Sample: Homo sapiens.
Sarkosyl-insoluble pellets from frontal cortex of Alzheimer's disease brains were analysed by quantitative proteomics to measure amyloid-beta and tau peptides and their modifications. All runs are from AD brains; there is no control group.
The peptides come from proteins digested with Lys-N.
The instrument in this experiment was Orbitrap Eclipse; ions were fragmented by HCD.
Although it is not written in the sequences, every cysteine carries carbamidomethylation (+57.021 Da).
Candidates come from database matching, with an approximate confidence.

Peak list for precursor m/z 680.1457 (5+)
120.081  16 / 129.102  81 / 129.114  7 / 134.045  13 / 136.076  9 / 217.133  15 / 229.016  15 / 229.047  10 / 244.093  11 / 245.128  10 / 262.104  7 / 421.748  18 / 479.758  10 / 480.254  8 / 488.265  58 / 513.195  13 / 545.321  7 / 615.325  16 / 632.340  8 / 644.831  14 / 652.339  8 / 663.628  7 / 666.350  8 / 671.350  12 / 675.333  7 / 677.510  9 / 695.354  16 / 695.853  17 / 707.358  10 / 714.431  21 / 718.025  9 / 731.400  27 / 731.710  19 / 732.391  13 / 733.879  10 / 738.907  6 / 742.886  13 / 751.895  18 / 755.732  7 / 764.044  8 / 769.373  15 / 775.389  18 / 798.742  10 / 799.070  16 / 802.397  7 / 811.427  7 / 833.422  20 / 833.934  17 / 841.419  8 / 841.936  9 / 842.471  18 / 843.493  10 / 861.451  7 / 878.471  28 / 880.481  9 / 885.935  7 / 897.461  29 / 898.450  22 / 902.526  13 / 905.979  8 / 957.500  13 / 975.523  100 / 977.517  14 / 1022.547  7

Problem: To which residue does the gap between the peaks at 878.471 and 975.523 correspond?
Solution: The spacing comes out at 97.052. That corresponds to proline (P), residue mass 97.053.

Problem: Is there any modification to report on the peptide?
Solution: No, there is none to report.

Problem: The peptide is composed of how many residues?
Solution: A total of 29 residues.

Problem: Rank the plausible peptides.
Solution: KCIGGVIFFHETLYQKDDNGVPFVRTIQD (almost certain, 99%)

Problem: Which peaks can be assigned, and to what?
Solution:
975.523,y8
488.265,y8^2
897.461,b15^2
878.471,y7
731.400,y6
714.431,int PFVRTI
833.422,b14^2
751.895,b13^2
695.853,b12^2 iso1
695.354,b12^2
120.081,imm(F)
615.325,b6
217.133,int PF-28
644.831,b11^2
742.886,b13-18^2
134.045,y1
957.500,y8-18
244.093,y2-18
479.758,y8-17^2
245.128,int PF
136.076,imm(Y)
718.025,b18^3
841.419,y21^3
632.340,y5
129.114,imm(R)
802.397,y14^2
861.451,y7-17
1022.547,b9
262.104,y2

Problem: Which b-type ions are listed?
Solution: b6, b9, b11, b12, b13, b14, b15 and b18.

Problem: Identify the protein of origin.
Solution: Fructose-bisphosphate aldolase C (ALDOC, P09972), residues 72 to 100.

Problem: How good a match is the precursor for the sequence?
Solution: The error is -1.5 ppm, given a calculated m/z of 680.1467.